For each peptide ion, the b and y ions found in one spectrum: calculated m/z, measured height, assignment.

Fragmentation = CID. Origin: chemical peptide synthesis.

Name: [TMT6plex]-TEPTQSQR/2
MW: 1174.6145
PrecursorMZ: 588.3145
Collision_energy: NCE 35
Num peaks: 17
175.119 70 y1
303.178 60 y2
310.162 10 y5++
331.218 130 b1
358.688 50 y6++
390.210 40 y3
423.209 10 y7++
460.260 669 b2
518.268 40 y4
557.313 260 b3
619.316 30 y5
658.361 120 b4
716.369 999 y6
786.419 220 b5
845.411 240 y7
873.452 100 b6
1001.510 180 b7

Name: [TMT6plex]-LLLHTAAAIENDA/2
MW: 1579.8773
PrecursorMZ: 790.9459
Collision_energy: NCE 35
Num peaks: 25
319.125 20 y3
343.254 20 b1
439.787 100 b6++
448.167 30 y4
456.338 60 b2
475.305 440 b7++
510.824 719 b8++
561.251 40 y5
567.366 230 b9++
569.422 130 b3
632.289 290 y6
688.909 240 b11++
703.326 30 y7
706.481 120 b4
746.422 999 b12++
774.363 20 y8
807.529 70 b5
875.411 20 y9
878.566 130 b6
949.603 210 b7
1012.469 30 y10
1020.640 250 b8
1125.553 10 y11
1133.724 200 b9
1262.767 40 b10

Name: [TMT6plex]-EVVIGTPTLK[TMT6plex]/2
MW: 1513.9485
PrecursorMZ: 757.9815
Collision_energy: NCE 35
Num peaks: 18
359.213 430 b1
376.276 270 y1
458.281 629 b2
489.360 120 y2
529.345 110 y8++
557.350 969 b3
590.407 40 y3
670.434 699 b4
687.460 999 y4
727.455 290 b5
788.508 200 y5
828.503 529 b6
845.529 989 y6
958.613 639 y7
1026.603 50 b8
1057.682 360 y8
1139.687 80 b9
1156.750 200 y9

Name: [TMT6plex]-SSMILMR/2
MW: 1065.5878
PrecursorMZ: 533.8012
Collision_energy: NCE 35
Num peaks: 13
175.119 250 y1
306.159 30 y2
317.202 80 b1
332.188 10 y5++
375.704 20 y6++
404.234 130 b2
419.243 50 y3
535.275 10 b3
648.359 649 b4
663.368 70 y5
750.400 150 y6
761.443 999 b5
892.483 490 b6

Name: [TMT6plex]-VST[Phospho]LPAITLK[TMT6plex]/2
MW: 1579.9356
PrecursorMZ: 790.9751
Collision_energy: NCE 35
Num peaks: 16
329.239 80 b1
376.276 90 y1
416.271 50 b2
489.360 60 y2
590.407 180 y3
597.285 30 b3
703.492 50 y4
710.369 30 b4
774.529 40 y5
871.581 999 y6
878.459 30 b6
984.665 869 y7
991.543 100 b7
1165.679 20 y8
1205.674 10 b9
1252.712 40 y9

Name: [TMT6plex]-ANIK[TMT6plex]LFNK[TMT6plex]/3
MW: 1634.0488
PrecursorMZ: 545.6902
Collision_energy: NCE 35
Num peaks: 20
188.642 60 y1++
301.207 170 b1
319.197 10 y3++
376.276 390 y1
415.250 240 b2
443.300 769 b4++
490.319 500 y2
499.842 999 b5++
528.334 240 b3
554.368 200 y5++
573.376 410 b6++
610.910 310 y6++
630.397 719 b7++
637.387 579 y3
667.932 889 y7++
750.471 410 y4
885.592 40 b4
998.676 40 b5
1107.729 30 y5
1145.745 30 b6

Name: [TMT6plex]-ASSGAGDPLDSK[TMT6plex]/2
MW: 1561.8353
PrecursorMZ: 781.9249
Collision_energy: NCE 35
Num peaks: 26
301.207 40 b1
376.276 110 y1
388.239 50 b2
463.308 749 y2
475.271 50 b3
516.282 10 y8++
532.293 30 b4
544.793 20 y9++
578.335 60 y3
588.309 20 y10++
603.330 90 b5
631.825 20 y11++
660.351 60 b6
691.419 30 y4
775.378 999 b7
788.472 579 y5
872.431 20 b8
903.498 30 y6
960.520 40 y7
985.515 40 b9
1031.557 30 y8
1088.578 40 y9
1100.542 599 b10
1175.611 30 y10
1187.574 50 b11
1262.643 50 y11

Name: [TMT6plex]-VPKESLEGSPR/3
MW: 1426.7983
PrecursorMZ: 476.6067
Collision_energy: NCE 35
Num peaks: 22
175.119 100 y1
272.172 67 y2
277.697 67 b3++
329.239 666 b1
342.218 300 b4++
359.204 67 y3
385.734 166 b5++
416.225 932 y4
426.291 67 b2
437.717 100 y8++
442.276 266 b6++
506.797 133 b7++
535.308 67 b8++
545.268 999 y5
550.291 166 y10++
554.386 300 b3
578.824 67 b9++
627.351 166 b10++
658.352 266 y6
683.429 133 b4
745.384 400 y7
874.427 67 y8

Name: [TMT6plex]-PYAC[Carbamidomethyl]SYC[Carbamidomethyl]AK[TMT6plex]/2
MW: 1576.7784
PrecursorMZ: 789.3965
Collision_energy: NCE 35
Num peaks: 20
327.223 70 b1
376.276 849 y1
429.223 60 y5++
447.313 360 y2
490.286 689 b2
509.238 40 y6++
544.757 140 y7++
561.323 679 b3
607.344 500 y3
626.289 210 y8++
721.354 500 b4
770.407 679 y4
808.386 320 b5
857.439 709 y5
971.449 420 b6
1017.469 999 y6
1088.507 789 y7
1131.480 340 b7
1202.517 330 b8
1251.570 280 y8